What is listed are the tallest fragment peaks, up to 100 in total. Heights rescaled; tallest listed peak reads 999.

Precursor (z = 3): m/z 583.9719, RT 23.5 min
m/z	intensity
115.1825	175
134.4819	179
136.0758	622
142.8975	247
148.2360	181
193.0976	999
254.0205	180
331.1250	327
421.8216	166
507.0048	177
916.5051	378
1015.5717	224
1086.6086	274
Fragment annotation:
916.5051 y(8)
1015.5717 y(9)
1086.6086 y(10)
193.0976 a(2)
331.1250 internal-DSAG
136.0758 imm Y
Candidates:
1. GYDSAGIAVLDKDNAIK - uncertain, 60%
Neutral mass: 1748.894 Da

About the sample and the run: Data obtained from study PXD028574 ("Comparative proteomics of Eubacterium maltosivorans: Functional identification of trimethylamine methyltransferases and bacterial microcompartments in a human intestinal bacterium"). Taxon: Eubacterium maltosivorans. Experimental condition: material: cells; medium: basal medium with 2.5 g/L peptone and 2.5 g/L yeast extract; treatment: carnitine; dose: 20 mM; time: late exponential phase. Proteins were digested with trypsin. Run on Orbitrap Exploris 480, fragmented with HCD.